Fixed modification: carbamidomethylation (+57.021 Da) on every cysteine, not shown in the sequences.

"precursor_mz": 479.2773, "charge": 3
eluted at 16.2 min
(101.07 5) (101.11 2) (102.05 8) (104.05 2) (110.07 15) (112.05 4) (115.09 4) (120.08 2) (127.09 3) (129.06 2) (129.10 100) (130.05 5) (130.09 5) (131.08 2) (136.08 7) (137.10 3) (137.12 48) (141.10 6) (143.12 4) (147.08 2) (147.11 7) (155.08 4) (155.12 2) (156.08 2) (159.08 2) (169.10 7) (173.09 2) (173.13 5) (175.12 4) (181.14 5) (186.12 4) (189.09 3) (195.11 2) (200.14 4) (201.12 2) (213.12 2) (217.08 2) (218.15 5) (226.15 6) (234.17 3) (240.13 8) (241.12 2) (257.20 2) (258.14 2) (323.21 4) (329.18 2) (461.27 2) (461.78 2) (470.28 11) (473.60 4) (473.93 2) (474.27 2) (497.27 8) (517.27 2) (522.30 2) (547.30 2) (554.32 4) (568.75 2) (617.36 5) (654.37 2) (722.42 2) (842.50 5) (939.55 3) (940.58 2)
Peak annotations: 147.11: y1; 218.15: y2; 617.36: y6; 842.50: y8; 939.55: y9; 470.28: y9^2; 554.32: y11^2; 654.37: y13^2; 258.14: b2; 329.18: b3; 497.27: b5; 129.10: y1-H2O; 130.09: y1-NH3; 200.14: y2-H2O; 201.12: y2-NH3; 461.27: y9-H2O^2; 240.13: b2-H2O; 241.12: b2-NH3; 101.11: a1; 473.60: precursor-NH3^3; 323.21: internal-PPK; 102.05: imm(E)
Suggested sequence: KEAPAPPKAEAKAK
Confidence: firm, 99%
PTMs: none | Formula: C64H110N18O19 | Precursor mass error: -6.5 ppm | Intensity explained: 51% | Cleavages seen: 8 of 13 | From protein: Large ribosomal subunit protein uL23 (RPL23A, P62750) | Protein's organism: Homo sapiens | Order not shown by the fragments: P4-A5, P7-K8, A9-K12

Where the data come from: This sample is of Homo sapiens origin. Sample details: material: cell lysate; method: SILAC, Q Exactive; silac pair: MCF-10A vs MCF-7. Protease used: trypsin. These are HCD spectra.